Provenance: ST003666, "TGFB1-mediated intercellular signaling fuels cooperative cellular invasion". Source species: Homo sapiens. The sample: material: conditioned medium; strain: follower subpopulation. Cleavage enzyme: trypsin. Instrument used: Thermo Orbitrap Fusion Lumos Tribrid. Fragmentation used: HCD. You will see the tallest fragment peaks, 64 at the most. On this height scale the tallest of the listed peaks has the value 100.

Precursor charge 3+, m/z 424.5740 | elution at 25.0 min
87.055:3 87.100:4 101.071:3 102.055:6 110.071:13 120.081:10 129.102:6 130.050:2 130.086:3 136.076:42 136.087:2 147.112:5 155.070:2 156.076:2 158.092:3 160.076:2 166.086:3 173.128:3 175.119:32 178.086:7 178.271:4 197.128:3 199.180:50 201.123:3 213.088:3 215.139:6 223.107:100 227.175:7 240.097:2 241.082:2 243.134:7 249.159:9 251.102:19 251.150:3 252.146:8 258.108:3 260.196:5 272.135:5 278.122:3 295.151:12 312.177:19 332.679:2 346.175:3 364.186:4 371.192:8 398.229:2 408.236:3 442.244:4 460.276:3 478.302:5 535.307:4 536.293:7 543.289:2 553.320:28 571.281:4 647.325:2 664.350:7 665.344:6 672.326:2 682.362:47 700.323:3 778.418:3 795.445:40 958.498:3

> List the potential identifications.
{"LISYLEQIHR": "99%"}

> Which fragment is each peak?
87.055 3 none
87.100 4 none
101.071 3 imm Q
102.055 6 imm E
110.071 13 imm H
120.081 10 none
129.102 6 none
130.050 2 none
130.086 3 none
136.076 42 imm Y
136.087 2 none
147.112 5 none
155.070 2 none
156.076 2 none
158.092 3 y1-NH3
160.076 2 none
166.086 3 none
173.128 3 int(IS-CO)
175.119 32 y1
178.086 7 none
178.271 4 none
197.128 3 none
199.180 50 a2
201.123 3 int(IS)
213.088 3 none
215.139 6 int(LE-CO)
223.107 100 int(SY-CO)
227.175 7 b2
240.097 2 int(EQ-H2O)
241.082 2 none
243.134 7 int(LE)
249.159 9 none
251.102 19 int(SY)
251.150 3 int(IH)
252.146 8 none
258.108 3 int(EQ)
260.196 5 none
272.135 5 none
278.122 3 none
295.151 12 y2-NH3
312.177 19 y2
332.679 2 y5-H2O++
346.175 3 int(ISY-H2O)
364.186 4 int(ISY)
371.192 8 int(LEQ)
398.229 2 y6++
408.236 3 y3-NH3
442.244 4 none
460.276 3 none
478.302 5 none
535.307 4 y4-H2O
536.293 7 y4-NH3
543.289 2 none
553.320 28 y4
571.281 4 none
647.325 2 none
664.350 7 y5-H2O
665.344 6 none
672.326 2 none
682.362 47 y5
700.323 3 none
778.418 3 y6-NH3
795.445 40 y6
958.498 3 none

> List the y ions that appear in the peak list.
y1, y2, y4, y5 and y6.

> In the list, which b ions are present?
b2.

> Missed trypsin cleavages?
None present.